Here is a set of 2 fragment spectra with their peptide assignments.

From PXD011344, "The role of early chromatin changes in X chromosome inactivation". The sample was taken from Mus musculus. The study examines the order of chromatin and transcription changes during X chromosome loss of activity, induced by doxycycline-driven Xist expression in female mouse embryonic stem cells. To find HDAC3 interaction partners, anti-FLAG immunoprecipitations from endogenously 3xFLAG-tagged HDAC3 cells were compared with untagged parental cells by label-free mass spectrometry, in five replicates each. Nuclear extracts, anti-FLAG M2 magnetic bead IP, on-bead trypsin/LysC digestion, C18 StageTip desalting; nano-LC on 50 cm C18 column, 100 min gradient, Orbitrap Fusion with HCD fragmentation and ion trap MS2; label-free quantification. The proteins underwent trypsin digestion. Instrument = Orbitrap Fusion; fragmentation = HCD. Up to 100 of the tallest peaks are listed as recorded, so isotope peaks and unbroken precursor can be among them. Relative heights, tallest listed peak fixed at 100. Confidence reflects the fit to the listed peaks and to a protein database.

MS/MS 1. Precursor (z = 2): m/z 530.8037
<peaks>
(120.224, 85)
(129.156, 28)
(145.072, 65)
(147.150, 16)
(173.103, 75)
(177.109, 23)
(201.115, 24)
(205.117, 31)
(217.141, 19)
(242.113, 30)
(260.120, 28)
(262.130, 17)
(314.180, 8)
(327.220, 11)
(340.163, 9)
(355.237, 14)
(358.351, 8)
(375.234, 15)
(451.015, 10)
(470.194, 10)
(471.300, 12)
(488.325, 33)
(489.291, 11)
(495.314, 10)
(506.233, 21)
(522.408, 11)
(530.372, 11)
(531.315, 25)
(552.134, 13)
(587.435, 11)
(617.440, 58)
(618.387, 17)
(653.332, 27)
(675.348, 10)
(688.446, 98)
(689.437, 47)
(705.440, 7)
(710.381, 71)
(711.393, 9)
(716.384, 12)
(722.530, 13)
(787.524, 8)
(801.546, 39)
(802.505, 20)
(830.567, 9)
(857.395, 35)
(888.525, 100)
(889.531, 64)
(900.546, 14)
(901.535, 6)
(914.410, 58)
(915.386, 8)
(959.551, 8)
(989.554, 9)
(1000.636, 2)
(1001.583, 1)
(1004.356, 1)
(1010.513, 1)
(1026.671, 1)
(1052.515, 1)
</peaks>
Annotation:
b3-H2O: 242.113
b3: 260.120
y3: 375.234
y4-NH3: 471.300
y4: 488.325
y8: 888.525
y8 isotope: 889.531
y9: 959.551
Top hit: TASLAELISR, probability 99%
Modified residues: none
Bonds covered: 5 of 9
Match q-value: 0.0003
Observed mass: 1059.593 Da

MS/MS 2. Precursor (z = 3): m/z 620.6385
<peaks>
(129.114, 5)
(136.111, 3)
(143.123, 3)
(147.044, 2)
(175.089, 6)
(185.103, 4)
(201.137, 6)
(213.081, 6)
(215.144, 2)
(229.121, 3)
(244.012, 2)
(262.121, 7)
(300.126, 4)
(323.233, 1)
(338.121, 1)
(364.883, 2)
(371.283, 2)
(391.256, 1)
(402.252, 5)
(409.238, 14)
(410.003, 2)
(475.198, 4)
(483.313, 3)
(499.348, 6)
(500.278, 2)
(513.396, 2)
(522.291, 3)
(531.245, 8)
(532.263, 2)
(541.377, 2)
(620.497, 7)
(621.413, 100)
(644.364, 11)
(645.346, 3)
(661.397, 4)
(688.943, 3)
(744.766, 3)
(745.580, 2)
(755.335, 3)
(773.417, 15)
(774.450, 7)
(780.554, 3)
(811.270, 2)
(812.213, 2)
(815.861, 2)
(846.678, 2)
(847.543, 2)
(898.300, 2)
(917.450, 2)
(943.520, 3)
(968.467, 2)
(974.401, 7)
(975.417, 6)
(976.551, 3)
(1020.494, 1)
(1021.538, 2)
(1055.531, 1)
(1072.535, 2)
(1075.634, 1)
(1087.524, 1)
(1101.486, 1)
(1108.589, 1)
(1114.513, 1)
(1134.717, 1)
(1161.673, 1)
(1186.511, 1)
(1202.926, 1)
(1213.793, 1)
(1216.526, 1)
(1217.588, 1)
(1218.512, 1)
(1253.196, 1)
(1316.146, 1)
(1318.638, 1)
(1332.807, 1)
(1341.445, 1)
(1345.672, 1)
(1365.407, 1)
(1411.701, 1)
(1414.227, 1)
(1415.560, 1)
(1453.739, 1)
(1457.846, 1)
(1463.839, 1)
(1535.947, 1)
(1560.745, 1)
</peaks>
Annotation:
immonium R: 129.114
y3: 402.252
y5: 644.364
y6: 773.417
y8: 943.520
b9: 974.401
b9 isotope: 975.417
y9-NH3: 1055.531
y9: 1072.535
b10: 1087.524
b11: 1216.526
Top hit: TVHSMTMEGIEIENLR, probability 90%
Modified residues: none
Bonds covered: 6 of 15
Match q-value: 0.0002
Source protein: Centromere-associated protein E (Cenpe, E9QKK1)
Organism: Mus musculus
Observed mass: 1858.894 Da